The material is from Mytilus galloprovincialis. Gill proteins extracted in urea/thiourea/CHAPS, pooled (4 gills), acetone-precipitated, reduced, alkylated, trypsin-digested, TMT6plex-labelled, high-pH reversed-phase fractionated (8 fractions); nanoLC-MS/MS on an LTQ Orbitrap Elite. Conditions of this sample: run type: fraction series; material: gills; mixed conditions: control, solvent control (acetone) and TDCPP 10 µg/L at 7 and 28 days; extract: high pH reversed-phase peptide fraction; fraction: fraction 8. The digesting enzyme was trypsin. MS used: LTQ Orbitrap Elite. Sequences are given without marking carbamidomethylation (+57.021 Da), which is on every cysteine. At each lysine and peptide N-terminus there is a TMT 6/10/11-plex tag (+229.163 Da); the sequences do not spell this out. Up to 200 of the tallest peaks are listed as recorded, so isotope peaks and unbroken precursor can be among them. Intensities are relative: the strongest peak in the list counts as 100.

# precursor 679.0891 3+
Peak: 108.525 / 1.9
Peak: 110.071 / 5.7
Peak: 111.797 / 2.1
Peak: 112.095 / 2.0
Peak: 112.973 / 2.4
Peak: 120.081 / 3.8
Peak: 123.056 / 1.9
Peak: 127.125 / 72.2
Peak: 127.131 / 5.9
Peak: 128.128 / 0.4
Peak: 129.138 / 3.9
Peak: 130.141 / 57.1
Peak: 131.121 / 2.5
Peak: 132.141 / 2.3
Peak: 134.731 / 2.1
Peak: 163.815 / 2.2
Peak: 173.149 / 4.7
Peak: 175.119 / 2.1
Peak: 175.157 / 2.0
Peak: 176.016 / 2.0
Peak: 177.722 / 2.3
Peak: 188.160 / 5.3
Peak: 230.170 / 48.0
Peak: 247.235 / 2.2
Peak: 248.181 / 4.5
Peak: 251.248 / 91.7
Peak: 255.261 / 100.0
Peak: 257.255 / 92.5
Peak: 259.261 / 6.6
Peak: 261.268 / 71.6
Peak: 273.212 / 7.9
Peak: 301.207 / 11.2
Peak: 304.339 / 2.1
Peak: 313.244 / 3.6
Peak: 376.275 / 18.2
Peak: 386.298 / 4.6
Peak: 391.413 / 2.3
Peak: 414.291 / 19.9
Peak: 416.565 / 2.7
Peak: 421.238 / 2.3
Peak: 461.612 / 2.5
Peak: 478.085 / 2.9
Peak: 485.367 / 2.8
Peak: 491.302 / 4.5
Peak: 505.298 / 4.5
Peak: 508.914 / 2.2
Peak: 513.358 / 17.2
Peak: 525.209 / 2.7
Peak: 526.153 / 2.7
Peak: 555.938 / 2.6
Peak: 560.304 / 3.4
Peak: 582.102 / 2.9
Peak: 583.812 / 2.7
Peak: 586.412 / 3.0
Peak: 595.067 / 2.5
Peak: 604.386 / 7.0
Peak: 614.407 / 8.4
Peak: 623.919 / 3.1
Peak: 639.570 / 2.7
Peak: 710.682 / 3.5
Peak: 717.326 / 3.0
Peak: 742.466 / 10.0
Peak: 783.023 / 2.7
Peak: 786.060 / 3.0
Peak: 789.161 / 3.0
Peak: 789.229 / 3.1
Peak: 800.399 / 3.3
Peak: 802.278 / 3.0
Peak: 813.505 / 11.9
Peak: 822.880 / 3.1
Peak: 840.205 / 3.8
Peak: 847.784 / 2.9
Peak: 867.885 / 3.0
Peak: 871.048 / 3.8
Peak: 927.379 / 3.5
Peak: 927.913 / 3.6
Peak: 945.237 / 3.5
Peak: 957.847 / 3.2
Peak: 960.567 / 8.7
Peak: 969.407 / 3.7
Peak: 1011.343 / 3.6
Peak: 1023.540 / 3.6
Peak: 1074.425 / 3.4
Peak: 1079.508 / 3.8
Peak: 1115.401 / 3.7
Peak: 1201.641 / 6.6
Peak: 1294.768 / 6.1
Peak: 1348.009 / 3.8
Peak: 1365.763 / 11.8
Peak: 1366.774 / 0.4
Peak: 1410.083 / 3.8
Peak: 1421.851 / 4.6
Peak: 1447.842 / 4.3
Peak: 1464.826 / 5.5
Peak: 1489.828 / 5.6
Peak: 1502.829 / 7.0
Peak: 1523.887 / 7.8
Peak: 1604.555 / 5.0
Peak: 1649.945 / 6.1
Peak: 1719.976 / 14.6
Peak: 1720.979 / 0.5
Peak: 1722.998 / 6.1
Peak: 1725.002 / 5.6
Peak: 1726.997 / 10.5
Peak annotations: y1 +K (376.275) | y2 +D (491.302) | y3 +L (604.386) | y8 (1421.851) | b1 +A (301.207) | b2 +L (414.291) | b3 +V (513.358) | b4 +T (614.407) | b5 +Q (742.466) | b6 +A (813.505) | b7 +F (960.567) | a1 (273.212) | a2 (386.298) | a3 (485.367) | a4 (586.412) | immonium F (120.081) | cleaved tag (230.170) | reporter ion (127.125) | reporter ion (127.131) | reporter ion (128.128) | reporter ion (129.138) | reporter ion (130.141)
Peptide call: ALVTQAFNKLDK
ID confidence: 99%
PTMs: only the fixed ones
Error: +0.4 ppm
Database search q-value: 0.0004